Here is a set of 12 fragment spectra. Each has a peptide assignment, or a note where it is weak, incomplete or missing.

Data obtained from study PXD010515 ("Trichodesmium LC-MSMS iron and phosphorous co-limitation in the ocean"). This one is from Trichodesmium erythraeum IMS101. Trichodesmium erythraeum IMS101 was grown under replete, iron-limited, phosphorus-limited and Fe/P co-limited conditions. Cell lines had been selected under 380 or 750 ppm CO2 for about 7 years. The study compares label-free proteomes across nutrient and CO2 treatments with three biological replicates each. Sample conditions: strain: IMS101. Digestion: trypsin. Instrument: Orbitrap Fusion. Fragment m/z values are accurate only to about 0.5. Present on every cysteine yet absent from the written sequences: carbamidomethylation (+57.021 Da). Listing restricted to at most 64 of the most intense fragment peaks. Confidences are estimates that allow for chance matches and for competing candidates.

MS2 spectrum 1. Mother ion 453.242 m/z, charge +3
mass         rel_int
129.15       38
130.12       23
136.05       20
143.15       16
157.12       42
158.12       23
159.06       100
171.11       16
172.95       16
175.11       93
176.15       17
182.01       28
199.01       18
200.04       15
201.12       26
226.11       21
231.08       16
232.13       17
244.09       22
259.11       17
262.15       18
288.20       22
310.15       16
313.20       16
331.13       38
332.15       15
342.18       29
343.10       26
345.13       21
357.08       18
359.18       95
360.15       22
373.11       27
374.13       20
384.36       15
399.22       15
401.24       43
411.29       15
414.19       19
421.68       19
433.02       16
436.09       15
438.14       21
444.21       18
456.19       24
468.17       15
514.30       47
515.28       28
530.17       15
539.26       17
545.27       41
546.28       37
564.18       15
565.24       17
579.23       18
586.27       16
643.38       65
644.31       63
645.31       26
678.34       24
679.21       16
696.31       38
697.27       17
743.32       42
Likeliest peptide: EELDKVVWPSR 98%
Modifications: none; Chemical formula: C61H96N16O19; Explained intensity: 31%; Observed mass: 1356.704 Da
Ions assigned:
175.11 → y1
262.15 → y2
359.18 → y3
545.27 → y4
743.32 → y6
259.11 → b2
157.12 → y1-H2O
342.18 → y3-NH3
231.08 → a2
244.09 → y2-H2O or b4++
159.06 → immonium W
360.15 → y3 13C

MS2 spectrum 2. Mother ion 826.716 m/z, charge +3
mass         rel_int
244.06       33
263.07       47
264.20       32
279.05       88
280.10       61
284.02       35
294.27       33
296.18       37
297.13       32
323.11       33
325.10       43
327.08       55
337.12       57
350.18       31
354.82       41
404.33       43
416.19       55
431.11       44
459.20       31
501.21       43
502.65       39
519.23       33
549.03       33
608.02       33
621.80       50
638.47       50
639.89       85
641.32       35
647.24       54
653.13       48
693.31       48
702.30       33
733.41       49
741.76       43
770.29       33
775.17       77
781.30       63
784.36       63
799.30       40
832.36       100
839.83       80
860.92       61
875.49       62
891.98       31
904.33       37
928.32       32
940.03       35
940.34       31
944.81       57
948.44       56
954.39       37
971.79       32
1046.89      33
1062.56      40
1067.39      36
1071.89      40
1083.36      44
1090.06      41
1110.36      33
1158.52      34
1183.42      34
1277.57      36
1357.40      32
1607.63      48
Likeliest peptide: unidentified
Observed mass: 2477.126 Da

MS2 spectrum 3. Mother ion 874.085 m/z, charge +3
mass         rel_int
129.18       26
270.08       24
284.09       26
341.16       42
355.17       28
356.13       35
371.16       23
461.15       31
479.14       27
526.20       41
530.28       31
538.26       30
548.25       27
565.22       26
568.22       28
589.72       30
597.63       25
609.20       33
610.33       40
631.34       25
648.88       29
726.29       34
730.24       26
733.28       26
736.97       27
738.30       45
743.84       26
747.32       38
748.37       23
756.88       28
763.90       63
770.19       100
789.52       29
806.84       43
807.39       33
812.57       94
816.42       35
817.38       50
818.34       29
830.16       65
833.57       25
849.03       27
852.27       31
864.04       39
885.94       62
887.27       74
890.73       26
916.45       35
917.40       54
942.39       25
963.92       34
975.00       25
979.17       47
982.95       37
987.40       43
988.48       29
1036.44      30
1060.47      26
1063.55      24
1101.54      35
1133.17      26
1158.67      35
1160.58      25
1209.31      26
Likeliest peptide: no peptide assigned
Observed mass: 2619.233 Da

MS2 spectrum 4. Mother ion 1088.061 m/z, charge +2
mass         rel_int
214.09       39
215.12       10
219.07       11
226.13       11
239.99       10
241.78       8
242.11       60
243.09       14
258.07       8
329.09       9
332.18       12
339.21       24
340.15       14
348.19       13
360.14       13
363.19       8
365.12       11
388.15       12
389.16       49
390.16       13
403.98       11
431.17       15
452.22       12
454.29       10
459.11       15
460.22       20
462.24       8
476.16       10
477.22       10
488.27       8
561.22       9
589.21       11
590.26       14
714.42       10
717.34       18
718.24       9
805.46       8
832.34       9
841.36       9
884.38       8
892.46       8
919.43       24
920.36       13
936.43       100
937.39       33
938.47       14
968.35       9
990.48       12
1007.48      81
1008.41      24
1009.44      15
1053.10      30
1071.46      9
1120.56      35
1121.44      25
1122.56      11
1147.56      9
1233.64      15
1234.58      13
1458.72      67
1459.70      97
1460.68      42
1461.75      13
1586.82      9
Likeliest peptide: unassigned
Observed mass: 2174.107 Da

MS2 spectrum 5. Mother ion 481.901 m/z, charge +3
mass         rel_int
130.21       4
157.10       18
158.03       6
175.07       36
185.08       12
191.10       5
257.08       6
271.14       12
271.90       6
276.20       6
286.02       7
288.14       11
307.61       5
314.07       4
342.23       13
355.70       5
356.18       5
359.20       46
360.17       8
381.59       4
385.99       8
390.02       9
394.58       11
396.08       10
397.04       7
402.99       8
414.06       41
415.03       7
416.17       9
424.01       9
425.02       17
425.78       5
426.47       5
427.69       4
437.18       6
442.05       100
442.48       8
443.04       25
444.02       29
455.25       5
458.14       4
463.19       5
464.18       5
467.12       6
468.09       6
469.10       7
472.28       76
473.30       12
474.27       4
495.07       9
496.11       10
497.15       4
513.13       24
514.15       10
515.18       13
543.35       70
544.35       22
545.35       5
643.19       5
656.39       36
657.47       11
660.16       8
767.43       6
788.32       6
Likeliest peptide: none found
Observed mass: 1442.681 Da

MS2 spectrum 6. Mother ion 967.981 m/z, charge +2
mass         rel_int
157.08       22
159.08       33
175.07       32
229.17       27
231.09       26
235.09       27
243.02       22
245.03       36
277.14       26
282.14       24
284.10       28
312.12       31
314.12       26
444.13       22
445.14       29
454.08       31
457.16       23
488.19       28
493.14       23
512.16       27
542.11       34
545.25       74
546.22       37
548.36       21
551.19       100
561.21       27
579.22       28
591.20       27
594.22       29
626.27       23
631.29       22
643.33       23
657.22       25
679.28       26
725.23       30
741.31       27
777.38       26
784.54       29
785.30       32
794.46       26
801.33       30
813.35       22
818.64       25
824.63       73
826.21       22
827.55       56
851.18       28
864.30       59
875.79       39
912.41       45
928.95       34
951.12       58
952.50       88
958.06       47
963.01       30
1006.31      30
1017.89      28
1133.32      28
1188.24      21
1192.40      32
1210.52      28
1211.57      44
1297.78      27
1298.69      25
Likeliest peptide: not identified
Observed mass: 1933.947 Da

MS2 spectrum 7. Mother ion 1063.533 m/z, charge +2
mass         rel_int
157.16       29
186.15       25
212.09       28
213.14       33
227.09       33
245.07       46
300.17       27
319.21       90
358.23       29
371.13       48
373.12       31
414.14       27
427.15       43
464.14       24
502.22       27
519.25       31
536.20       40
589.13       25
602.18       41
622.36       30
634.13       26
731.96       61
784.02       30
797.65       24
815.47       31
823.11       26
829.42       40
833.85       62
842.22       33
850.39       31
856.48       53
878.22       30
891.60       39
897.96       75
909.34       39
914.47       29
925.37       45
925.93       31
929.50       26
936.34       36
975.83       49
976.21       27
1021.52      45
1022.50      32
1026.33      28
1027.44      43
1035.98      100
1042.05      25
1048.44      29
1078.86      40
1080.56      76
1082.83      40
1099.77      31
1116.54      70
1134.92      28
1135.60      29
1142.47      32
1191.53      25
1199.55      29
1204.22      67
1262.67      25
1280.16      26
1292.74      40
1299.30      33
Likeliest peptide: YIPM[Oxidation]QNDQVLNQFSITAK 75%
Observed mass: 2125.051 Da
Ions assigned:
319.21 → y3
519.25 → y5
1021.52 → y9
925.37 → y16++
878.22 → b7
414.14 → y4-H2O
502.22 → y5-NH3 or y9-H2O++
1022.50 → y9 13C

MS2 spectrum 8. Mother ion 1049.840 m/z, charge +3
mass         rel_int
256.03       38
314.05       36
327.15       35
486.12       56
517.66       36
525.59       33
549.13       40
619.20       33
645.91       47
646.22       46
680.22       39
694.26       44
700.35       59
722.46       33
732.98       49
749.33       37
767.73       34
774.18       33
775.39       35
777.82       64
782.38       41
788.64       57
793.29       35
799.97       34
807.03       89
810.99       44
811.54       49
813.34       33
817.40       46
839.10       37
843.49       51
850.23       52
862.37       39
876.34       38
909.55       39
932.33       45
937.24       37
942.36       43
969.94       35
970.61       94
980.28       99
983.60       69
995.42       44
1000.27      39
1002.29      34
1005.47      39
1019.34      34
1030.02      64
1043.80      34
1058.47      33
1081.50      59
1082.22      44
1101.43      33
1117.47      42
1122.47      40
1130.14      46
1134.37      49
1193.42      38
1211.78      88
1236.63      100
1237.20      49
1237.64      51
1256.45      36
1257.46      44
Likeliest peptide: not identified
Observed mass: 3146.498 Da

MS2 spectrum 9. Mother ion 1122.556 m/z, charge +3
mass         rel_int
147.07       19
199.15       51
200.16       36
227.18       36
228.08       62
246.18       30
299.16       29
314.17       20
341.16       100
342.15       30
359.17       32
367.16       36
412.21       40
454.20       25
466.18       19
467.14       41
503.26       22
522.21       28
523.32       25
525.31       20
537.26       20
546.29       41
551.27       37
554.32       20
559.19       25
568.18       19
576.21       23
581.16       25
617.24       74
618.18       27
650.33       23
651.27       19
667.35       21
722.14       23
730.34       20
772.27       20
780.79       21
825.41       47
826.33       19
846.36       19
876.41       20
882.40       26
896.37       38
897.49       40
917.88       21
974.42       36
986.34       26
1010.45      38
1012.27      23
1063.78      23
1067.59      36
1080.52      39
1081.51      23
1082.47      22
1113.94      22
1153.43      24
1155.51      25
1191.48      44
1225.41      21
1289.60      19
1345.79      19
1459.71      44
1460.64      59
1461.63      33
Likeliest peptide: no confident match
Observed mass: 3364.646 Da

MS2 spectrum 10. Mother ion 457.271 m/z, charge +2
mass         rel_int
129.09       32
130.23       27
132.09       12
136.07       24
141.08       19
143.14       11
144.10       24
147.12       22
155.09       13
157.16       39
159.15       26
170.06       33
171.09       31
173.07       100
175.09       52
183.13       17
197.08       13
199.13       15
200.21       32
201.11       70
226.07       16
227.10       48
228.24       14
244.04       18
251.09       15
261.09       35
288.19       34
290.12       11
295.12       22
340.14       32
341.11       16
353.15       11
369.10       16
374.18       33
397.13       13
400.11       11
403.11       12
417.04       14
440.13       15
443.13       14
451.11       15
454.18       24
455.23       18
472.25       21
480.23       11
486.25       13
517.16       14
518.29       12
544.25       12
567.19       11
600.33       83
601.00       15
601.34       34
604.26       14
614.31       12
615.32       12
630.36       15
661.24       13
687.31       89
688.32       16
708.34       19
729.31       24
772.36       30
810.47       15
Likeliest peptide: EALKIDPK 40%; alternatively LSIELNPK 25%
Another sequence also explains some of the peaks.
Observed mass: 912.527 Da
Ions assigned, assuming the first:
147.12 → y1
244.04 → y2
472.25 → y4
600.33 → y5
201.11 → b2
129.09 → y1-H2O
226.07 → y2-H2O
183.13 → b2-H2O
173.07 → a2

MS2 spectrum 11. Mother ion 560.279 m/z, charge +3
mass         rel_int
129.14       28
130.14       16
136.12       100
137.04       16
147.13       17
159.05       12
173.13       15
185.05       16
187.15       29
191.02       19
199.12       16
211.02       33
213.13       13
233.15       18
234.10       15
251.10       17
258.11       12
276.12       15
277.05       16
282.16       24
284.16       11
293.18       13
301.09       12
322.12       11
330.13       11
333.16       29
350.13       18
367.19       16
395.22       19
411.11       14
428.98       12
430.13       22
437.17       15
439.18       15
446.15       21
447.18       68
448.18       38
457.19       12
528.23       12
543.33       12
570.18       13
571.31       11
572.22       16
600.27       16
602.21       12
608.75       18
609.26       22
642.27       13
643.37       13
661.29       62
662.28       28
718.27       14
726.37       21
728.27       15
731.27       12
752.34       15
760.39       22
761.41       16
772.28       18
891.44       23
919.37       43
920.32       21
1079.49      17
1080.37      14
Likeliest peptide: no reliable match
Observed mass: 1677.815 Da

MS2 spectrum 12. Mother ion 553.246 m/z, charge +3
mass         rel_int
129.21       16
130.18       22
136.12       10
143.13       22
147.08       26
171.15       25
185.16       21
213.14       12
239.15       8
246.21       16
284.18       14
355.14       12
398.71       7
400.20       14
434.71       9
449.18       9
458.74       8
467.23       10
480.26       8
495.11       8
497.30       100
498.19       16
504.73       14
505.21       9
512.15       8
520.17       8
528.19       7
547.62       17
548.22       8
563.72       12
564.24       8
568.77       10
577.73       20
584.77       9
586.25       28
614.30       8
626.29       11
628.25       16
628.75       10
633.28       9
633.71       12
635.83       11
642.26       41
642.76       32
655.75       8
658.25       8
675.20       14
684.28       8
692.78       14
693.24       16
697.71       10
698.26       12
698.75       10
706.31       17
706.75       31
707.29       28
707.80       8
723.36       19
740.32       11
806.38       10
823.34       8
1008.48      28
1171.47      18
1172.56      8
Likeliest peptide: unidentified
Observed mass: 1656.716 Da